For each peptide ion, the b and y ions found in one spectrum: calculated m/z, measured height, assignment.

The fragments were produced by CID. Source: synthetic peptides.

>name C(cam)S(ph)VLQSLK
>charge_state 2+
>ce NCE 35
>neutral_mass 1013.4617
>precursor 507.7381
Peak m/z	Rel. Int. (%)	Ion
147.1128	7	y1
238.1474	11	y4^2+
260.1969	13	y2
294.6894	11	y5^2+
328.0363	13	b2
344.2236	2	y6^2+
347.2289	100	y3
427.1047	17	b3
427.7228	5	y7^2+
475.2875	68	y4
540.1888	15	b4
588.3715	75	y5
668.2473	17	b5
687.4399	32	y6
755.2794	3	b6
854.4383	3	y7
868.3634	4	b7

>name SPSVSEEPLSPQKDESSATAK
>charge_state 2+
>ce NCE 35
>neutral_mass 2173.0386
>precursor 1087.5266
Peak m/z	Rel. Int. (%)	Ion
371.1925	1	b4
390.2347	2	y4
458.2245	1	b5
477.2667	2	y5
564.2988	6	y6
581.2910	2	y11^2+
587.2672	4	b6
624.8069	2	y12^2+
693.3414	13	y7
716.3098	20	b7
729.8754	13	y14^2+
794.3967	4	y15^2+
808.3683	9	y8
813.3625	2	b8
858.9180	3	y16^2+
892.9129	1	b17^2+
902.4340	15	y17^2+
926.4465	9	b9
936.4633	7	y9
951.9682	17	y18^2+
978.9553	4	b19^2+
995.4842	45	y19^2+
1013.4786	15	b10
1014.4738	8	b20^2+
1044.0106	5	y20^2+
1064.5219	2	y10
1161.5746	65	y11
1238.5900	1	b12
1248.6067	30	y12
1361.6907	3	y13
1366.6849	2	b13
1458.7434	100	y14
1481.7118	13	b14
1587.7860	14	y15
1610.7544	6	b15
1697.7865	2	b16
1716.8286	3	y16
1784.8185	1	b17
1803.8607	9	y17
1855.8556	5	b18
1956.9033	2	b19
1989.9612	2	y19

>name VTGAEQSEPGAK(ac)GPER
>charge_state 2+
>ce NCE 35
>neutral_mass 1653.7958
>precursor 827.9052
Peak m/z	Rel. Int. (%)	Ion
401.2143	3	y3
458.2358	20	y4
586.2831	5	b6
599.2966	1	y11^2+
628.3413	10	y5
663.8179	3	y12^2+
673.3151	3	b7
699.3784	4	y6
727.8472	4	y14^2+
756.3999	4	y7
778.3710	3	y15^2+
802.3577	37	b8
853.4526	100	y8
899.4105	1	b9
956.4319	1	b10
982.4952	10	y9
1027.4691	7	b11
1069.5272	15	y10
1197.5858	22	y11
1254.5961	2	b13
1326.6284	2	y12
1480.6914	1	b15

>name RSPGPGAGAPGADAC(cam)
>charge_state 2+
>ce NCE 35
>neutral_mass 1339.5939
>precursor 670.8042
Peak m/z	Rel. Int. (%)	Ion
244.1404	4	b2
250.0856	2	y2
341.1932	3	b3
365.1125	2	y3
398.2146	3	b4
546.2651	2	b13^2+
552.2889	2	b6
581.7836	26	b14^2+
590.2239	87	y6
623.3260	13	b7
661.2610	7	y7
680.3475	4	b8
718.2825	7	y8
751.3846	100	b9
789.3196	1	y9
848.4373	2	b10
905.4588	2	b11
943.3938	4	y11
976.4959	10	b12
1091.5228	8	b13
1097.4680	13	y13
1162.5599	14	b14

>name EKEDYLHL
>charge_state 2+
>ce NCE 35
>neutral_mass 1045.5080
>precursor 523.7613
Peak m/z	Rel. Int. (%)	Ion
251.6108	7	b4^2+
258.1448	3	b2
269.1608	24	y2
382.2449	11	y3
387.1874	7	b3
389.6845	1	b6^2+
395.1925	2	y6^2+
458.2140	100	b7^2+
459.2400	70	y7^2+
502.2144	19	b4
545.3082	26	y4
660.3351	19	y5
665.2777	2	b5
778.3618	8	b6
789.3777	49	y6
915.4207	6	b7
917.4727	3	y7

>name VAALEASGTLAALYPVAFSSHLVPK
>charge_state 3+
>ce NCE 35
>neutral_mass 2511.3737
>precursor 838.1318
Peak m/z	Rel. Int. (%)	Ion
242.1499	2	b3
244.1656	2	y2
343.2340	2	y3
355.2340	5	b4
456.3181	7	y4
484.2766	9	b5
555.3137	12	b6
591.3375	5	y11^2+
642.3457	7	b7
672.8691	4	y12^2+
680.4090	1	y6
699.3672	4	b8
729.4112	9	y13^2+
764.9297	24	y14^2+
767.4410	2	y7
800.4149	42	b9
856.9904	14	y16^2+
907.5142	19	y17^2+
913.4989	4	b10
914.5094	4	y8
936.0249	78	y18^2+
979.5410	86	y19^2+
984.5360	5	b11
985.5466	4	y9
1015.0595	100	y20^2+
1055.5731	3	b12
1079.5808	90	y21^2+
1135.1150	3	b23^2+
1136.1228	21	y22^2+
1168.6572	2	b13
1171.6414	15	y23^2+
1181.6677	16	y11
1183.6414	3	b24^2+
1207.1599	2	y24^2+
1331.7206	2	b14
1344.7311	5	y12
1457.8151	1	y13

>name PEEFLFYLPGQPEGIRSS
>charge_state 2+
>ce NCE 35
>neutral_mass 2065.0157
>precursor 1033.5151
Peak m/z	Rel. Int. (%)	Ion
349.1830	5	y3
356.1452	11	b3
462.2671	1	y4
503.2137	15	b4
519.2885	42	y5
570.8040	1	y11^2+
616.2977	17	b5
648.3311	5	y6
745.3839	100	y7
763.3661	31	b6
855.9461	7	y15^2+
873.4424	9	y8
920.4674	1	y16^2+
926.4294	60	b7
930.4639	14	y9
937.4778	8	b16^2+
980.9938	10	b17^2+
1027.5167	21	y10
1039.5135	41	b8
1136.5663	5	b9
1140.6007	89	y11
1193.5878	3	b10
1303.6641	72	y12
1321.6464	40	b11
1450.7325	44	y13
1547.7417	4	b13
1563.8165	9	y14
1710.8850	3	y15
1717.8472	4	b15

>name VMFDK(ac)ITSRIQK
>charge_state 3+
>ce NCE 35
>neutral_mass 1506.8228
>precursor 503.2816
Peak m/z	Rel. Int. (%)	Ion
231.1162	6	b2
493.2115	1	b4
508.3166	1	y8^2+
565.8300	5	y9^2+
639.3643	100	y10^2+
704.8845	11	y11^2+

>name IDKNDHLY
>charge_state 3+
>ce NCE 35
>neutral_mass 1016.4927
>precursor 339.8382
Peak m/z	Rel. Int. (%)	Ion
182.0812	6	y1
229.1183	2	b2
295.1652	3	y2
331.1506	3	y5^2+
362.1747	6	b6^2+
395.1981	5	y6^2+
418.7167	10	b7^2+
452.7116	100	y7^2+